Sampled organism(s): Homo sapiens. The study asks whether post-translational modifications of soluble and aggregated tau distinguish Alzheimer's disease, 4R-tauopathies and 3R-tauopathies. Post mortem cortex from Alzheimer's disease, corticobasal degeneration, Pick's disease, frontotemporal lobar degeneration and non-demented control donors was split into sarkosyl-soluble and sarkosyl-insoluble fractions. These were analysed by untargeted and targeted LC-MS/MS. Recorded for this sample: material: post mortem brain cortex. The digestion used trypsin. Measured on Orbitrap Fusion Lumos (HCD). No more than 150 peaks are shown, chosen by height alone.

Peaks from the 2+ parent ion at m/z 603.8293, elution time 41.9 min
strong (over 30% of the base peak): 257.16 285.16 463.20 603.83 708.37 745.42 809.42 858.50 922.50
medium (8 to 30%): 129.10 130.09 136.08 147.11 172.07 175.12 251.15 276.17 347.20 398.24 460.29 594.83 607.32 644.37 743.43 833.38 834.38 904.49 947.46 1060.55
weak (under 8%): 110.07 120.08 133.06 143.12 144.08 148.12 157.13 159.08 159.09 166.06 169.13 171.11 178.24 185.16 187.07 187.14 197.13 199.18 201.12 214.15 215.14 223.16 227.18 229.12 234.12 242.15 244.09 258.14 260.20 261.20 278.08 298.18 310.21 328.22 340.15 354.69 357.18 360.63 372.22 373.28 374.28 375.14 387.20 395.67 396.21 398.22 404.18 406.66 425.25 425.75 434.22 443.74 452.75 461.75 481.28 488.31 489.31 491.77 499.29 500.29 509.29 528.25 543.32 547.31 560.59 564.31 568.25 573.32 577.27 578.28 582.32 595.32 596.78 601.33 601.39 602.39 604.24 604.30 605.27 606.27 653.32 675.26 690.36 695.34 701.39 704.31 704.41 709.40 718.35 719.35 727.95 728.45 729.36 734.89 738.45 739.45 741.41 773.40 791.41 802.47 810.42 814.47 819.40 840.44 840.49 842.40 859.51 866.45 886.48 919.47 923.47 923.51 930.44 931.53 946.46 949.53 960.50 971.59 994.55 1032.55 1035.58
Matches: {"(+43.01)-GAILTTM(+15.99)LATR": 0.85}
Modified residues: carbamylation on the N-terminus and oxidation on M7; Calculated mass: 1205.6438 Da; Precursor error: +0.2 ppm; Matched intensity: 63%; Bond coverage: 9 of 10; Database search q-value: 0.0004; Stretches of unproven order: G1-A2
Ion assignments: a2+ 144.08; b2+ 172.07; y1+ 175.12; int LT-CO 187.14; int LT-H2O 197.13; int IL-CO 199.18; int LT 215.14; int IL 227.18; a3+ 257.16; y2+ 276.17; b3+ 285.16; int ILT-H2O 310.21; int ILT 328.22; y3+ 347.20; y6++ 354.69; y7-H2O++ 396.21; b4+ 398.24; y8-H2O++ 452.75; y4+ 460.29; y8++ 461.75; b5-H2O+ 481.28; b5+ 499.29; b5+ isotope 500.29; y9-H2O++ 509.29; y5-CH4SO+ 543.32; b6-H2O+ 582.32; p-H2O++ 594.83; p-NH3++ 595.32; p++ 603.83; y5+ 607.32; y6-CH4SO+ 644.37; y6-H2O+ 690.36; y6+ 708.37; b7-H2O+ 729.36; y7-CH4SO+ 745.42; y7-H2O+ 791.41; y7+ 809.42; y7+ isotope 810.42; y8-CH4SO+ 858.50; y8-CH4SO+ isotope 859.51; y8-H2O+ 904.49; y8+ 922.50; y8+ isotope 923.51; y9-CH4SO+ 971.59; y9+ 1035.58